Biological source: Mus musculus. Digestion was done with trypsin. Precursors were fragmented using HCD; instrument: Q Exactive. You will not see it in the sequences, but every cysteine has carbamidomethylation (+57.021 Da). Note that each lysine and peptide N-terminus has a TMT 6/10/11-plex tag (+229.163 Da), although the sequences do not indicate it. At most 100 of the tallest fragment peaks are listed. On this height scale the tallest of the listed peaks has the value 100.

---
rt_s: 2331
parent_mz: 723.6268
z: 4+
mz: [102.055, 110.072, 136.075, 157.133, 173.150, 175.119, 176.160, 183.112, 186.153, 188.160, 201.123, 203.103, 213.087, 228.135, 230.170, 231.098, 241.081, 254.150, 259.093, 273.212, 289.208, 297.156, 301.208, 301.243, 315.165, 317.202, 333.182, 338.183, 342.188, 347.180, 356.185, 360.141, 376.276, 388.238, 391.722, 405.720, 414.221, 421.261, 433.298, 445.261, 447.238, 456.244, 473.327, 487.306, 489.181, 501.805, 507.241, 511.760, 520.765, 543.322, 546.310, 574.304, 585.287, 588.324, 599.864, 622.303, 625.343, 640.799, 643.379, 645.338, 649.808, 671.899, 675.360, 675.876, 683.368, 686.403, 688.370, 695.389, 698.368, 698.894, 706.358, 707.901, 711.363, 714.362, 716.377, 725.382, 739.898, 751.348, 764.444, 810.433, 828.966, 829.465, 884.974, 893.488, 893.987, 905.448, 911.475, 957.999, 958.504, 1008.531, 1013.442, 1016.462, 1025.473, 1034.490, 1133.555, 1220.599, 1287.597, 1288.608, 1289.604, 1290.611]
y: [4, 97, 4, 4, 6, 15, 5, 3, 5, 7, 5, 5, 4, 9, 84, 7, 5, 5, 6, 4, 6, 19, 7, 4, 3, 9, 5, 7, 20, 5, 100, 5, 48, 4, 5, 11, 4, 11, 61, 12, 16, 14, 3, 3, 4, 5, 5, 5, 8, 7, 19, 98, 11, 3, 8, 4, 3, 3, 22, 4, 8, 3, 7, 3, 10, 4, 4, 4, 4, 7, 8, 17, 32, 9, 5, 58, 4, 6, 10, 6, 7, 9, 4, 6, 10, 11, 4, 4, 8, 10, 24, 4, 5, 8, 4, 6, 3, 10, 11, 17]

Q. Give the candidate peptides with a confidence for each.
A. ASGEHVTEEEIESLMKDGDK (prob. 98%)

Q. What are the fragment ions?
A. 376.276 is y1+; 301.208 is b1+; 388.238 is b2+; 445.261 is b3+; 574.304 is b4+; 711.363 is b5+; 356.185 is b5++; 810.433 is b6+; 405.720 is b6++; 911.475 is b7+; 456.244 is b7++; 520.765 is b8++; 585.287 is b9++; 649.808 is b10++; 645.338 is y4-H2O+; 501.805 is y5-H2O++; 347.180 is b5-H2O++; 447.238 is b7-H2O++; 511.760 is b8-H2O++; 640.799 is b10-H2O++; 273.212 is a1+; 546.310 is a4+; 683.368 is a5+; 183.112 is int. VT-H2O; 201.123 is int. VT; 203.103 is int. TE-CO; 213.087 is int. TE-H2O; 231.098 is int. TE; 241.081 is int. EE-H2O; 259.093 is int. EE; 338.183 is int. HVT; 360.141 is int. TEE; 489.181 is int. TEEE; 102.055 is imm(E); 110.072 is imm(H); 230.170 is whole tag

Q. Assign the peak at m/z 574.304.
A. The peak at m/z 574.304 is the ion b4+, which here means the first 4 residues (ASGE), charge 1+.